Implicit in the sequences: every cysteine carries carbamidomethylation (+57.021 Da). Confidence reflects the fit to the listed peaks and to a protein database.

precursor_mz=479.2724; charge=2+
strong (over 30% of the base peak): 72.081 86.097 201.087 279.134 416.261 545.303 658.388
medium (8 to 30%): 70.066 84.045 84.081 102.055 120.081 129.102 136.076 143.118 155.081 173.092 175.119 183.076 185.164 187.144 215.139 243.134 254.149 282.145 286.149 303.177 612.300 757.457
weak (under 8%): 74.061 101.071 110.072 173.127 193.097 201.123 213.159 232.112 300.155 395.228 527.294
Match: EAVLEIQR
Confidence: 99%
Precursor mass error: +1.2 ppm | Explained intensity: 73% | Bond coverage: 6 of 7 | Source protein: Xaa-Pro aminopeptidase 3 (XPNPEP3, Q9NQH7) | Residues: 362-369 | Peptide ends: one end was not made by the enzyme
Peak assignments: {"y1": 175.12, "y2": 303.18, "y3": 416.26, "y4": 545.30, "y5": 658.39, "y6": 757.46, "b2": 201.09, "b3": 300.16, "y2-NH3": 286.15, "y4-H2O": 527.29, "b2-H2O": 183.08, "b3-H2O": 282.15, "b4-H2O": 395.23, "a1": 102.06, "a2": 173.09, "internal-VL-CO": 185.16, "internal-VL": 213.16, "internal-LE-CO": 215.14, "internal-LE": 243.13, "imm. V": 72.08, "imm. E-H2O": 84.05, "imm. L/I": 86.10, "imm. Q": 101.07}

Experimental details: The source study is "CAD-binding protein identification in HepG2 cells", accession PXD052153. Sample source (organism): Homo sapiens. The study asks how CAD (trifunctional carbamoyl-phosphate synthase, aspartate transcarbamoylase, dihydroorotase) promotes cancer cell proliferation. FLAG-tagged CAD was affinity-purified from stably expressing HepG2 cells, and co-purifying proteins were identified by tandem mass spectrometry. The sample: strain: HepG2; material: cell lysate; genotype: stable expression of FLAG-tagged CAD; treatment: pull-down with bait FLAG-CAD; extract: anti-FLAG M2 affinity purification, on-bead tryptic digest. The protease here was trypsin. Run on Q Exactive, fragmented with HCD.